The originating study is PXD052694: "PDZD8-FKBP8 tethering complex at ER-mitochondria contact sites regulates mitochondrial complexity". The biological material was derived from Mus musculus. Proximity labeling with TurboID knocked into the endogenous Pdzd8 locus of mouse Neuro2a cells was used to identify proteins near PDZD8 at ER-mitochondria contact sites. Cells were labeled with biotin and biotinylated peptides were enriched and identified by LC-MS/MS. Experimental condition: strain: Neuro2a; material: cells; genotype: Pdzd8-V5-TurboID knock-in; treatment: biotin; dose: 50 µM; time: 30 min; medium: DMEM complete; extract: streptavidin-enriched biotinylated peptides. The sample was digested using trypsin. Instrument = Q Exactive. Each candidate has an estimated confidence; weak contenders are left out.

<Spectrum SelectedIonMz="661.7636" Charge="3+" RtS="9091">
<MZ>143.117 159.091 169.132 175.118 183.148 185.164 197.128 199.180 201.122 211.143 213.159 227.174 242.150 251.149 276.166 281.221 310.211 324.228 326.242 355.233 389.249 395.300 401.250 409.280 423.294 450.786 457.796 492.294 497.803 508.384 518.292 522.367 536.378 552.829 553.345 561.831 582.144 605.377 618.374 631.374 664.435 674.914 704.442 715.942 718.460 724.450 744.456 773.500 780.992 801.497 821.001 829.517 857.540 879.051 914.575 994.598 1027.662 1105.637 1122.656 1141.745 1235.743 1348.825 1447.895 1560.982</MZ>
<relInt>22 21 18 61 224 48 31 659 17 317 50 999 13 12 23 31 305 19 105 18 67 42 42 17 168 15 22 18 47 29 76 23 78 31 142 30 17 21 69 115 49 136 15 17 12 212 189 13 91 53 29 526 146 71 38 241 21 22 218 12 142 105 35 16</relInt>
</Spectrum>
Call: LLVPLVLLQHLLLELTR, probability 0.99
Elemental formula: C95H167N23O22
Mass error: +1.7 ppm
Matched intensity: 94%
Cleavages seen: 15 of 16
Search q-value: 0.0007
From protein: Bcl-2-like protein 13 (Bcl2l13, P59017)
Location: 150-166
Protein's organism: Mus musculus
Measured neutral mass: 1982.269 Da
Peak identities:
169.132 int VP-CO
175.118 y1
183.148 int PL-CO
185.164 int LV-CO
197.128 int VP
199.180 a2
211.143 int PL
213.159 int LV
227.174 b2
242.150 int LQ
251.149 int HL
276.166 y2
310.211 int LVP
326.242 b3
355.233 int LLQ
389.249 y3
395.300 a4
409.280 int VPLV
423.294 b4
492.294 int LLQH
497.803 y8++
508.384 a5
518.292 y4
536.378 b5
552.829 y9-H2O++
553.345 y14+++
561.831 y9++
618.374 y10++
631.374 y5
664.435 int PLVLLQ
674.914 y11++
715.942 y12-NH3++
724.450 y12++
744.456 y6
780.992 y13++
821.001 y14-NH3++
829.517 y14++
857.540 y7
879.051 y15++
994.598 y8
1105.637 y9-NH3
1122.656 y9
1235.743 y10
1348.825 y11
1447.895 y12
1560.982 y13